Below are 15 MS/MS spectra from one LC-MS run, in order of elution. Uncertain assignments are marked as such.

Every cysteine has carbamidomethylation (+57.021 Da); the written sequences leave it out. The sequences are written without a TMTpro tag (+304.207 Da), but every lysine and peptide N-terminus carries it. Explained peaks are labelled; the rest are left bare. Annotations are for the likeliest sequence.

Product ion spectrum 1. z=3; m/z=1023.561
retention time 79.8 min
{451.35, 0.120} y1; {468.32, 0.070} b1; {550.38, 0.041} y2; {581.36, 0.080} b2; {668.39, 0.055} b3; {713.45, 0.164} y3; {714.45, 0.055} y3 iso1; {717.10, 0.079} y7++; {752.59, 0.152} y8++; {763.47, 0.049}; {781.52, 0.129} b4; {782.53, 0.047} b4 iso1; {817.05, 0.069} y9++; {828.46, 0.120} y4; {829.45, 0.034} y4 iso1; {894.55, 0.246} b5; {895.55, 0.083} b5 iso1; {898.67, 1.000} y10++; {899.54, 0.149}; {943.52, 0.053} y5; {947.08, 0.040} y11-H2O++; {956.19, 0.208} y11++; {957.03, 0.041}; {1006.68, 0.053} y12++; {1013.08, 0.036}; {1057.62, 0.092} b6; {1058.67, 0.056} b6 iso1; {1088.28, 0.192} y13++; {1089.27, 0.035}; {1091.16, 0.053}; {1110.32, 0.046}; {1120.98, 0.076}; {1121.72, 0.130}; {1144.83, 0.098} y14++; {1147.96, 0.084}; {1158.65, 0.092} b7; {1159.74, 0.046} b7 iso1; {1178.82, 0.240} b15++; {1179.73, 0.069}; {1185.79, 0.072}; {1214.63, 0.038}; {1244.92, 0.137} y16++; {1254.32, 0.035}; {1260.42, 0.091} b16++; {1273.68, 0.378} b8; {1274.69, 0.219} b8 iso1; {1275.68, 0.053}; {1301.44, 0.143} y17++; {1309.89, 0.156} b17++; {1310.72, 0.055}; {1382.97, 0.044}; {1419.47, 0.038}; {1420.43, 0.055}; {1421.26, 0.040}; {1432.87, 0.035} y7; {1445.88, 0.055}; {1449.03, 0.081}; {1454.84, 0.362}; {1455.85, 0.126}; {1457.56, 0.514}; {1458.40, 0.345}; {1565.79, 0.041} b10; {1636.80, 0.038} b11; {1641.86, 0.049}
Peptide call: YISLIYTN(+0.98)YEAGKDDYVK
Reliability: 99%
Modifications: deamidation on N8; Measured neutral mass: 3067.661 Da

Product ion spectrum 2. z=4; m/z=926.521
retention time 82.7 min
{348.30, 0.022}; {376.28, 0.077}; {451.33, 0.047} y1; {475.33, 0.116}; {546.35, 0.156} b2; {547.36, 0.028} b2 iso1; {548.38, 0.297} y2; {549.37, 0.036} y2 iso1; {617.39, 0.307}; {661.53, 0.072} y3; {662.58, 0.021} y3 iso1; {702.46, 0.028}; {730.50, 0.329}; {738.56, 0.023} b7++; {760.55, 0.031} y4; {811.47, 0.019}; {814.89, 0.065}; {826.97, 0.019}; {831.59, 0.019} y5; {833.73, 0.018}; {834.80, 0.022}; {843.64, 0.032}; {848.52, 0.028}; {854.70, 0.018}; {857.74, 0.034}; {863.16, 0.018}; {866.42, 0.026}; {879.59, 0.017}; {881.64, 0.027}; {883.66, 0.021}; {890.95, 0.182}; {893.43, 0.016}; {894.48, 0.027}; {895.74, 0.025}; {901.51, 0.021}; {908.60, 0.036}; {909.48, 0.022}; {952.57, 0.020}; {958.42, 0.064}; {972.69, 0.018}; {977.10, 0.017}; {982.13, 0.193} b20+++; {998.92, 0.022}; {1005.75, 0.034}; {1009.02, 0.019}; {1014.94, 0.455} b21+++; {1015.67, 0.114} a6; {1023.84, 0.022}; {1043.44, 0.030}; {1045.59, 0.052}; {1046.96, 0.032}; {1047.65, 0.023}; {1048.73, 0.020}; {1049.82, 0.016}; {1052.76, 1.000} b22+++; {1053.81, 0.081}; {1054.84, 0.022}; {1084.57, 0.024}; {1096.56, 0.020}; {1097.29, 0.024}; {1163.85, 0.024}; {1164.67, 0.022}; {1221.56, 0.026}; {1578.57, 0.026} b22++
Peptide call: IQFHNVKPEYLDAYN(+0.98)SLTEAVLPK
Reliability: 40%
Close rivals: IQFHN(+0.98)VKPEYLDAYNSLTEAVLPK (35%); IQ(+0.98)FHNVKPEYLDAYNSLTEAVLPK (5%)
Measured neutral mass: 3702.055 Da

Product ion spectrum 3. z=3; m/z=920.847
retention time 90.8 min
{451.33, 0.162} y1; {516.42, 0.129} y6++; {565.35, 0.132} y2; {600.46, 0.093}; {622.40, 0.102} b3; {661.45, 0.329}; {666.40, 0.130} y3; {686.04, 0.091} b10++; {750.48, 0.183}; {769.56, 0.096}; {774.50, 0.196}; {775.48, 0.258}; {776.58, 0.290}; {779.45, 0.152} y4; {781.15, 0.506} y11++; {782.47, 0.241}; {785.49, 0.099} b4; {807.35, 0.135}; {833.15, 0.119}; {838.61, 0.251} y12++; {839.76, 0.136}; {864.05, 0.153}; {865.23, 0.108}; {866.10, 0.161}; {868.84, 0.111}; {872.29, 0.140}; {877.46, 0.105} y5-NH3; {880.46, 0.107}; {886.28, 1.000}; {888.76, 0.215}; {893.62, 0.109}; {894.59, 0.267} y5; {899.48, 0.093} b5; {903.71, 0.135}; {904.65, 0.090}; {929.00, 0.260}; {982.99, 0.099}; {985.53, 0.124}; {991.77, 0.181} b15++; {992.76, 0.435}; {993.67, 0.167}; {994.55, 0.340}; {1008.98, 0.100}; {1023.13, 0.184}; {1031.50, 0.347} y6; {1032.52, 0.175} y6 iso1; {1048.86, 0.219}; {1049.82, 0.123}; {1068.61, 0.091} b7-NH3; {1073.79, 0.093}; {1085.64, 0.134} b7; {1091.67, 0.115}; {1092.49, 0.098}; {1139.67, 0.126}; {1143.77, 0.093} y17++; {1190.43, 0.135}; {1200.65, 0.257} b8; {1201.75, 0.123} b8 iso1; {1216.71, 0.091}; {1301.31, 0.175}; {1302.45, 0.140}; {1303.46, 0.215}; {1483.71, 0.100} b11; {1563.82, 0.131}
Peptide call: AVFYNSVN(+0.98)GIIFVHDLTNK
Reliability: 98%
Modifications: deamidation on N8; Measured neutral mass: 2759.519 Da

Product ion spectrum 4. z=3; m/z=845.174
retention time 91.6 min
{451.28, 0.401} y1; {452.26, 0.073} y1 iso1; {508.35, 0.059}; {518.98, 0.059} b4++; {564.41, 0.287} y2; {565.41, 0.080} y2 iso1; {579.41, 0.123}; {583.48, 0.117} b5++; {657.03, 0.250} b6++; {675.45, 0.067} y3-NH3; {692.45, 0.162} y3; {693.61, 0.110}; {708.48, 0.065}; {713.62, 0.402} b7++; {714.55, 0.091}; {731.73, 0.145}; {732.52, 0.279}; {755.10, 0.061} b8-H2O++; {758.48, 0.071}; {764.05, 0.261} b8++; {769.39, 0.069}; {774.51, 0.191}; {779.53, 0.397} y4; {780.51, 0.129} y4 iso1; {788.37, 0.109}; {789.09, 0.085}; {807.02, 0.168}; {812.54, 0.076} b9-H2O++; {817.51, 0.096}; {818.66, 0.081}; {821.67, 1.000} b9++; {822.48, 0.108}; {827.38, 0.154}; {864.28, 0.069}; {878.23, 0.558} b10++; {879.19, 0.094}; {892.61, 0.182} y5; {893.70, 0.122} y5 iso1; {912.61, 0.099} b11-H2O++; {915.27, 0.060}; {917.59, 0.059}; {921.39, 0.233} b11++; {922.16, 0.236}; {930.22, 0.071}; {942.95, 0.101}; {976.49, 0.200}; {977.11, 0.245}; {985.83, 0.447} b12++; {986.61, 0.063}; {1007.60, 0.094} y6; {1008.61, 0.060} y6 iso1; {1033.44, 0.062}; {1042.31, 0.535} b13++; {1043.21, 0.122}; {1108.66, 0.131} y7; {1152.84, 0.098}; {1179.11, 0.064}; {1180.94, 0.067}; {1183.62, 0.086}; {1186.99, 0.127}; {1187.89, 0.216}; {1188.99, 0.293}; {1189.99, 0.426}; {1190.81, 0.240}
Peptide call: KIGEEFLTDLSQLK
Reliability: 99%
Modifications: only the fixed ones; Measured neutral mass: 2532.500 Da

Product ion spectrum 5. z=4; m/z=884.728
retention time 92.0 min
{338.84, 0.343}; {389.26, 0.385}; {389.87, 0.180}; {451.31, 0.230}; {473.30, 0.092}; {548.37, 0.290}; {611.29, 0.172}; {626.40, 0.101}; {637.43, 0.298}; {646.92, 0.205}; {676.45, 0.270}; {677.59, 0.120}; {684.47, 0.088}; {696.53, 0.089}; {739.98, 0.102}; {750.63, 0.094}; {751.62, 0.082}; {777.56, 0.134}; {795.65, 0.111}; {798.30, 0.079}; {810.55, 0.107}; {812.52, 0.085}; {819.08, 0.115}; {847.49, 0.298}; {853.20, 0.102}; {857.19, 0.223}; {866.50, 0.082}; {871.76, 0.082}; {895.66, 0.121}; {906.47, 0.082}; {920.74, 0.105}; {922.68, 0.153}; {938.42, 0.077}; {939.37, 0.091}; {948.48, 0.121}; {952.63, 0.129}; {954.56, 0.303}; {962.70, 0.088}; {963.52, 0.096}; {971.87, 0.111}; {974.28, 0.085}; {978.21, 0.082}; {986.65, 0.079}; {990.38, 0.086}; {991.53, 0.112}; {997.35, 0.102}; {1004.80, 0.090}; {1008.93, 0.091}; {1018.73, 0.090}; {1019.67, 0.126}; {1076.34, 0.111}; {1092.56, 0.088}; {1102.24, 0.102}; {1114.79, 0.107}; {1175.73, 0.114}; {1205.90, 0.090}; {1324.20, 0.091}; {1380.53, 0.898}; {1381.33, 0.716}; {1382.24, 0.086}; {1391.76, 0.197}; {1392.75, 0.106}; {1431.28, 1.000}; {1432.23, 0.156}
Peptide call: no reliable match
Measured neutral mass: 3534.883 Da

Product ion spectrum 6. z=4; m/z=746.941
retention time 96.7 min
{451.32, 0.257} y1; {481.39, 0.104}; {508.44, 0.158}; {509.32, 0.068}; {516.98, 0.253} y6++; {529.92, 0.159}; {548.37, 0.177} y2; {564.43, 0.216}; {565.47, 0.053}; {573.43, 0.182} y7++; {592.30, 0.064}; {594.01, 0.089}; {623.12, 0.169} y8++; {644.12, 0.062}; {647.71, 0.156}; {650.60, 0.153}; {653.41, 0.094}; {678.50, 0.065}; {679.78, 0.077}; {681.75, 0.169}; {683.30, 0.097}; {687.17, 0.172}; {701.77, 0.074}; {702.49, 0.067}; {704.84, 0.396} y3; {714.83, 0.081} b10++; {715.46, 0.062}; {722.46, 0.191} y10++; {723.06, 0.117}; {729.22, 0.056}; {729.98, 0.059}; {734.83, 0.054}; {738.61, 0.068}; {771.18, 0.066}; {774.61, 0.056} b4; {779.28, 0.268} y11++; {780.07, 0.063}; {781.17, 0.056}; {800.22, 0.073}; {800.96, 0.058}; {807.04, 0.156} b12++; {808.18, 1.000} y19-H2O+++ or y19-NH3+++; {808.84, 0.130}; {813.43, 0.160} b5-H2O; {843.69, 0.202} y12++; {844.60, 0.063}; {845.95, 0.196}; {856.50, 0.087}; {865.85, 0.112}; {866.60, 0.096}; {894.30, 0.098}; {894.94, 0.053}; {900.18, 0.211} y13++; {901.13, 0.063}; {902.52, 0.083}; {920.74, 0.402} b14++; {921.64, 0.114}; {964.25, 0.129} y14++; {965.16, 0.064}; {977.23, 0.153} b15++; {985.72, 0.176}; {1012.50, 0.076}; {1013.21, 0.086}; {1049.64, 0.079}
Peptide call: LQLN(+0.98)GNLQLELAQVLAQERPK
Reliability: 90%
Modifications: deamidation on N4; Measured neutral mass: 2983.735 Da

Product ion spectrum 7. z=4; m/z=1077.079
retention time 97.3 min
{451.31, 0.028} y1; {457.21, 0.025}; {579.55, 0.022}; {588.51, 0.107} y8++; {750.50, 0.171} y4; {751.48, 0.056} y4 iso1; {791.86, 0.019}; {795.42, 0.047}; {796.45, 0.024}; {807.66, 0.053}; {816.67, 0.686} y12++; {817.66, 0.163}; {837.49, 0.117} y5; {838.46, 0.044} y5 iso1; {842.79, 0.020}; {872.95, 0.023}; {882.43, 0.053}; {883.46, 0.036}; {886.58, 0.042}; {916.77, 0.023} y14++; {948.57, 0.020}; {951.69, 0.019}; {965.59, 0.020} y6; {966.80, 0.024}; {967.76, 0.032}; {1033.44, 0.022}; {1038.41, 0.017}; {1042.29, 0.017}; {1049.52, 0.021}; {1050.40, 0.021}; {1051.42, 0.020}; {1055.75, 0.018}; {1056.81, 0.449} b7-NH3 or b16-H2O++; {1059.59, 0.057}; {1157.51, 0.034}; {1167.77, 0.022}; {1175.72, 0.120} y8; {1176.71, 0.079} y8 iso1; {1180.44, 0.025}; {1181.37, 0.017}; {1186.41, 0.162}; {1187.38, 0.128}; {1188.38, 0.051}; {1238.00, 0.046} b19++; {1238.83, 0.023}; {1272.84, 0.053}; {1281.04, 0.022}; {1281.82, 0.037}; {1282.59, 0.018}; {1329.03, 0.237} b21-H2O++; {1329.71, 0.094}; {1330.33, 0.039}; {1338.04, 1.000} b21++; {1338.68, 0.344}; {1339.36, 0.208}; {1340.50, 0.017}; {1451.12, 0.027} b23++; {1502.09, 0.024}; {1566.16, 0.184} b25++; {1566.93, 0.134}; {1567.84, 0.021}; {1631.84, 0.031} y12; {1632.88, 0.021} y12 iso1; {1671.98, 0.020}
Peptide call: ILLPQFGGYWIEGTNHEITSIPETEPLQSPTTK
Reliability: 90%
Modifications: only the fixed ones; Measured neutral mass: 4304.287 Da

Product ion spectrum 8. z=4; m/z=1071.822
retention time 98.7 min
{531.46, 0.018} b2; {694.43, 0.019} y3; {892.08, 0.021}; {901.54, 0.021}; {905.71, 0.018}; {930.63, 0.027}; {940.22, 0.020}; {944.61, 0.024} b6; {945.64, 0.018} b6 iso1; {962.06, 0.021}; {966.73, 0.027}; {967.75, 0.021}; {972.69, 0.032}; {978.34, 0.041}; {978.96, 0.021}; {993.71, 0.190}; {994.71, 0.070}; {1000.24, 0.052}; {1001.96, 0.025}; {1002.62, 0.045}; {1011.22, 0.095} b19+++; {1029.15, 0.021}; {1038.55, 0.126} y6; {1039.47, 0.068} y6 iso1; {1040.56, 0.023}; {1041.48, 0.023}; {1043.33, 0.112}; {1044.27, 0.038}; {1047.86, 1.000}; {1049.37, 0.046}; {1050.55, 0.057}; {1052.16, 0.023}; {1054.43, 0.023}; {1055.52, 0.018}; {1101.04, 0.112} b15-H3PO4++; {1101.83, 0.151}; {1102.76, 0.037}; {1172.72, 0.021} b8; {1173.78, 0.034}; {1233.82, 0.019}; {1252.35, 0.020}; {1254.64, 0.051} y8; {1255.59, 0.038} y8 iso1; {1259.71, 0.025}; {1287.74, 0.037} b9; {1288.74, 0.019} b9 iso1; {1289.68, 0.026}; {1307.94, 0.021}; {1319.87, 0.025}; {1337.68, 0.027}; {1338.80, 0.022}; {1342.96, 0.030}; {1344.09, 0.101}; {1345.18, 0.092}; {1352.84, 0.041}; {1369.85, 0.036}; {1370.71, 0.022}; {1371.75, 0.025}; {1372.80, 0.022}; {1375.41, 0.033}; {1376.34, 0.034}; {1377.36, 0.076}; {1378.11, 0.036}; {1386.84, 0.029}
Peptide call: LLGLNELDDLLGKES(+79.97)PSKDSEPSCWGK
Reliability: 90%
Modifications: phosphorylation on S15; Measured neutral mass: 4283.259 Da

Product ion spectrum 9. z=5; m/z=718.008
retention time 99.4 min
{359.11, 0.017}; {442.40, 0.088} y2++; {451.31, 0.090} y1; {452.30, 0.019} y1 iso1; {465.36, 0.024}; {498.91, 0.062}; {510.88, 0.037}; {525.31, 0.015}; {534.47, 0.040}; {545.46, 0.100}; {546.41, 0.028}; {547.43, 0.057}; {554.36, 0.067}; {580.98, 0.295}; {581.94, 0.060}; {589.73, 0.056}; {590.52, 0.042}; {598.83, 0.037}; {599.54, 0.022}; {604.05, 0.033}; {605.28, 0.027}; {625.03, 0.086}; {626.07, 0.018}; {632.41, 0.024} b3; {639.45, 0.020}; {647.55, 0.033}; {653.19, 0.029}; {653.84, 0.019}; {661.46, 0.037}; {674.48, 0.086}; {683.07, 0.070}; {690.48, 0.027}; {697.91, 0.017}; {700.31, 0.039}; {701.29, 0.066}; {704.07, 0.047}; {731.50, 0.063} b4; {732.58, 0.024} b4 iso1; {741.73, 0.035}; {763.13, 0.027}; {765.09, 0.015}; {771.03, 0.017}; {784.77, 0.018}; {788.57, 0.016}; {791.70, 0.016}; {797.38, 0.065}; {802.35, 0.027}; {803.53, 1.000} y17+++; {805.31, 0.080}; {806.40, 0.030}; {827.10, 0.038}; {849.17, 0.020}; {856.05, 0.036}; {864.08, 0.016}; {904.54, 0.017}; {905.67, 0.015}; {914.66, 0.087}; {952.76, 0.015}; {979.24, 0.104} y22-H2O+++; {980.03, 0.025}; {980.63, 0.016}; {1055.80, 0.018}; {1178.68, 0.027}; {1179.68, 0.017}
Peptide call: LTLVCESAPGPITMDLTGDLEALKK selected as M+1
Reliability: 99%
Modifications: only the fixed ones; Measured neutral mass: 3585.004 Da (M+1 peak)

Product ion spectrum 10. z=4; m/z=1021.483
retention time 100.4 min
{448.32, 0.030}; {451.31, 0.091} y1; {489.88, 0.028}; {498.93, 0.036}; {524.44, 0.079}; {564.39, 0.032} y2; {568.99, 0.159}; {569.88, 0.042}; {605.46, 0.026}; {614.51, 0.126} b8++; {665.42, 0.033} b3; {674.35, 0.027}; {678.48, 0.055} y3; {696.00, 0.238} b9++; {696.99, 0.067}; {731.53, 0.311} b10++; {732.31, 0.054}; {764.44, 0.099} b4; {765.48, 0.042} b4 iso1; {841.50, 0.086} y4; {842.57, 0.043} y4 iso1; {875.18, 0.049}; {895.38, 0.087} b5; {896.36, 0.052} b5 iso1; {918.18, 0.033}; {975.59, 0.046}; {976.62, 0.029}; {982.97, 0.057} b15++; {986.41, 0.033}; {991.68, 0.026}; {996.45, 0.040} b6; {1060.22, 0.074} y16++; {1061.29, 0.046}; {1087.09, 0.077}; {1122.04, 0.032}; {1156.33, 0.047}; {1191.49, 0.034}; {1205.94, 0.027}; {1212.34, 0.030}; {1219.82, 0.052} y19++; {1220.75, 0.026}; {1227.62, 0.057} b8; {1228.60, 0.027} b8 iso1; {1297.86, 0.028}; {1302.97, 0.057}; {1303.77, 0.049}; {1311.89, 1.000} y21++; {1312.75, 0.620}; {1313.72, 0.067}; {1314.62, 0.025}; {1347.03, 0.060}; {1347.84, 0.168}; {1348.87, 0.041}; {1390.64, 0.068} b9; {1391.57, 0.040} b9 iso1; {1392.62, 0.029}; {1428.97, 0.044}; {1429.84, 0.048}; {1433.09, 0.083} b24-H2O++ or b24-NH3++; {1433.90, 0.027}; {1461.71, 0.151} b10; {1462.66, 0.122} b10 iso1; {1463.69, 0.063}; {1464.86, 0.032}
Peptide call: SSWVMTCAYAPSGN(+0.98)FVACGGLDNMCSIYNLK
Reliability: 50%
Close rivals: SSWVMTCAYAPSGNFVACGGLDN(+0.98)MCSIYNLK (35%)
Measured neutral mass: 4081.903 Da

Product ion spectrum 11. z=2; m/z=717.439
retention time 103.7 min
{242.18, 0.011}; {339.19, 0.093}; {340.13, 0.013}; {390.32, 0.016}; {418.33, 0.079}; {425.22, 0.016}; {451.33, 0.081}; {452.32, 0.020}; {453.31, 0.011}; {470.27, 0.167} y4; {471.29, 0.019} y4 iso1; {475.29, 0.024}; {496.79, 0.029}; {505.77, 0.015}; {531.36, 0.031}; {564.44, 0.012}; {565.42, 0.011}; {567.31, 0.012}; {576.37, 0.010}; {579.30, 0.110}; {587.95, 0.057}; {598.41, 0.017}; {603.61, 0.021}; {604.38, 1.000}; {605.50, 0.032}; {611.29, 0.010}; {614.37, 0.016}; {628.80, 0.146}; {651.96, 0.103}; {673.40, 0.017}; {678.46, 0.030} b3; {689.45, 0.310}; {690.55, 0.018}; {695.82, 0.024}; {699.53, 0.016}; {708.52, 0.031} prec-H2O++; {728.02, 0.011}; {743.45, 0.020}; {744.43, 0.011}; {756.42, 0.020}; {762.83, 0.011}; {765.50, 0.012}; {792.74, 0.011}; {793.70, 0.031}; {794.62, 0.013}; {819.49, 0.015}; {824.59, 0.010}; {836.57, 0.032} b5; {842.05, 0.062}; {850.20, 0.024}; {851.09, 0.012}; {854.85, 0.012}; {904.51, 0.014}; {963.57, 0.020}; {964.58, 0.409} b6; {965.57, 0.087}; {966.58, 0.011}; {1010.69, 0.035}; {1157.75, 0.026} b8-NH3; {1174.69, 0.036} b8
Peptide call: FLLSAQPLQL
Reliability: 99%
Modifications: only the fixed ones; Measured neutral mass: 1432.863 Da

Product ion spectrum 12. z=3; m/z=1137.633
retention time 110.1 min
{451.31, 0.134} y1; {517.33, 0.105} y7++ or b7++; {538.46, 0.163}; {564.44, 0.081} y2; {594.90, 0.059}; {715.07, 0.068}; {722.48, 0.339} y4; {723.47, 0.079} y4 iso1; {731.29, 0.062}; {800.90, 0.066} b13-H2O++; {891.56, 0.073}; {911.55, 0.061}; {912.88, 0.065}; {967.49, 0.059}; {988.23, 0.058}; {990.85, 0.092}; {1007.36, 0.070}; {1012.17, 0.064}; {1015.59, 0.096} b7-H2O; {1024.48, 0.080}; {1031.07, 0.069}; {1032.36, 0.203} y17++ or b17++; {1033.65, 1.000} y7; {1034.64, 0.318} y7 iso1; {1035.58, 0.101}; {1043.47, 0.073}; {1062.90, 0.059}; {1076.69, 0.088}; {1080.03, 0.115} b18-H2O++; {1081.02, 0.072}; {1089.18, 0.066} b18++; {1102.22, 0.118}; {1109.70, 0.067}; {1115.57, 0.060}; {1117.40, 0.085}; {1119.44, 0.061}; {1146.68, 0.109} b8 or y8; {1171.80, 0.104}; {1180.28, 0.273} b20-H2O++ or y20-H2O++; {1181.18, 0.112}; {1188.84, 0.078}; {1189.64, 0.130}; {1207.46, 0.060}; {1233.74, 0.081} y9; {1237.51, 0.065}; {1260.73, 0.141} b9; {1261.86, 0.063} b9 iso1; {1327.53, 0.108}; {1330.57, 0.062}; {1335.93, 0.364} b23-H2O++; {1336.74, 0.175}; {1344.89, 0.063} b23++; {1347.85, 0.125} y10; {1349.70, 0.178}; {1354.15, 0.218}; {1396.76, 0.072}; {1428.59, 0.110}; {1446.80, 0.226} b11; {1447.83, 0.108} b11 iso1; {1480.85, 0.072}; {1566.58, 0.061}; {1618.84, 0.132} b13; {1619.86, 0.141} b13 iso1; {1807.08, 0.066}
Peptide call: VGLLDCALNSVTADSEINSLPTISALK selected as M+1
Reliability: 90%
Modifications: only the fixed ones; Measured neutral mass: 3409.877 Da (M+1 peak)

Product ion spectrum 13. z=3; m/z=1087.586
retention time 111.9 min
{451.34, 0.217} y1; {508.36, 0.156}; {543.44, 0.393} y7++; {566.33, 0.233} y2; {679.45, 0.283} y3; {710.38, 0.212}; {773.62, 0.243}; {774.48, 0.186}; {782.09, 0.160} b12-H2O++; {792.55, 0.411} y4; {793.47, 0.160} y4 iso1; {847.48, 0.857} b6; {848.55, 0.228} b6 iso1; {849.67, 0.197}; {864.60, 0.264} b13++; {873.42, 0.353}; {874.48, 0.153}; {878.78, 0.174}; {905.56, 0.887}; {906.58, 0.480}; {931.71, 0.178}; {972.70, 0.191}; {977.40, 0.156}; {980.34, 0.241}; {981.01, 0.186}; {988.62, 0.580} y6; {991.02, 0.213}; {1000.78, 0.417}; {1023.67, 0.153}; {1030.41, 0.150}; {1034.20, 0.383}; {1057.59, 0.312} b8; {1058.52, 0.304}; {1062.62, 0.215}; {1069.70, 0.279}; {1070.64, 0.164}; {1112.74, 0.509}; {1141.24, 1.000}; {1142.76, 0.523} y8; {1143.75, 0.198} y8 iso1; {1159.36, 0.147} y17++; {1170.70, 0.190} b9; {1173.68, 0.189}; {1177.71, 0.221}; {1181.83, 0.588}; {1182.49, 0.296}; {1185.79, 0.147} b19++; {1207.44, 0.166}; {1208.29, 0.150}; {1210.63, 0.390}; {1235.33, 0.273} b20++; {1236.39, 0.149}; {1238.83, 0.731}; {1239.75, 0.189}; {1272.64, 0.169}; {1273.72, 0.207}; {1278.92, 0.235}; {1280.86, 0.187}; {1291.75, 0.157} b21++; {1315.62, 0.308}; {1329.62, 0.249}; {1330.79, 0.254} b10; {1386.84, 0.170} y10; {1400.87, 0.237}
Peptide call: GPTSSIPILCSYFFDEGPPVLLDK
Reliability: 99%
Modifications: only the fixed ones; Measured neutral mass: 3259.736 Da

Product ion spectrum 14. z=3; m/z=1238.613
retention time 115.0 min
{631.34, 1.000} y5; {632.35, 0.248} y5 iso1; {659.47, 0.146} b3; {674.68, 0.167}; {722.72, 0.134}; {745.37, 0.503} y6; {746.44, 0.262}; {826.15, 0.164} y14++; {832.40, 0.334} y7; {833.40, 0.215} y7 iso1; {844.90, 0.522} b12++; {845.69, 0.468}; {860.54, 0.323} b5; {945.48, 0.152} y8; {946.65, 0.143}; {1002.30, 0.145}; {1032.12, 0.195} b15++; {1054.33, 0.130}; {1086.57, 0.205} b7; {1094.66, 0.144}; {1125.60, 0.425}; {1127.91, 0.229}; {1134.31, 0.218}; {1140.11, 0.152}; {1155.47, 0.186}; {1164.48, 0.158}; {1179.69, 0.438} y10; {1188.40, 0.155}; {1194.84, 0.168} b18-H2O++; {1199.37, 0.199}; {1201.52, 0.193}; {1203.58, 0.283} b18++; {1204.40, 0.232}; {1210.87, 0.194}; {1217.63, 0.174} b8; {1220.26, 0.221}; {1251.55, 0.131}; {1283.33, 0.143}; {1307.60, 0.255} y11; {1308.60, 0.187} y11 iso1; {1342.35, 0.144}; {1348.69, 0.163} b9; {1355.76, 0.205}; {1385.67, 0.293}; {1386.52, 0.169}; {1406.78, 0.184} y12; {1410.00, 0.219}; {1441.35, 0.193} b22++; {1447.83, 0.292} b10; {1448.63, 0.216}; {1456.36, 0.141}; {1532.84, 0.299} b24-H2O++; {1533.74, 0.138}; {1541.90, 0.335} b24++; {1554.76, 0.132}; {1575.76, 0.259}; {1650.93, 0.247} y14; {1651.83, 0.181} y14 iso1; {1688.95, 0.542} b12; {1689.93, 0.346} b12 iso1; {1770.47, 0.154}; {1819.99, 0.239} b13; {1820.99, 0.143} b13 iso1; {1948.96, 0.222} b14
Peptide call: QLLSNPEMMVQIMENPFVQSM(+15.99)LSNPDLMR selected as M+1
Reliability: 99%
Modifications: oxidation on M21; Measured neutral mass: 3712.817 Da (M+1 peak)

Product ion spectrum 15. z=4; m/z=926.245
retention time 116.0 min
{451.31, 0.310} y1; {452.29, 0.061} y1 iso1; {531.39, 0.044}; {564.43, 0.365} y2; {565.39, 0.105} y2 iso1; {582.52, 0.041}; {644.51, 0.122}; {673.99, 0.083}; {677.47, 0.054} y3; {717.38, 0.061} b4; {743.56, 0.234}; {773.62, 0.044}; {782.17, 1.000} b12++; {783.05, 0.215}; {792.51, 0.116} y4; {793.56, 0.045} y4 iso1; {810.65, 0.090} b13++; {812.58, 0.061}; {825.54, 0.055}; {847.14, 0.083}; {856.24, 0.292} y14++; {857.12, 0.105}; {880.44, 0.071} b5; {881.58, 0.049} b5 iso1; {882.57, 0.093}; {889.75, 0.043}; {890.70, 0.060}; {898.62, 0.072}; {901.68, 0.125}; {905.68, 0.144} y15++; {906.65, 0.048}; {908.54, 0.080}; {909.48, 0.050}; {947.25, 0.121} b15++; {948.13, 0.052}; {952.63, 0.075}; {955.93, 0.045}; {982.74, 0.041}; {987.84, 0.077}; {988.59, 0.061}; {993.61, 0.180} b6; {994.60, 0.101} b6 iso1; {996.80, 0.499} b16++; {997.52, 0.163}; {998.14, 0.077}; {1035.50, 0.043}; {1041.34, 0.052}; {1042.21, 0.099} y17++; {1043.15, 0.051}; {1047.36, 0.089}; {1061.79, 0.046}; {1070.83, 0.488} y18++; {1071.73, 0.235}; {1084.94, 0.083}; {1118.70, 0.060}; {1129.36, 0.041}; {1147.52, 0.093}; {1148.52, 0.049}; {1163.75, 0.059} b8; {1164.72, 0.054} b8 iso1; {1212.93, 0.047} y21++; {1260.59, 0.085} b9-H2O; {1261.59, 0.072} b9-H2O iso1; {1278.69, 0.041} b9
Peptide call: ANLNYIGLDGNIGCLVN(+0.98)GAGLAMATMDIIK
Reliability: 65%
Measured neutral mass: 3700.951 Da

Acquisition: Sample organism: Homo sapiens. Conditions of this sample: material: retina (macular punch inferior to fovea); mixed in multiplex: post-mortem interval 12 h and 18 h, 7 donors; fraction: high pH fraction 32% acetonitrile. Enzymatic digestion was performed using trypsin. Data were collected with CID fragmentation on Orbitrap Eclipse. Fragment masses are of low resolution, good to about 0.5 m/z.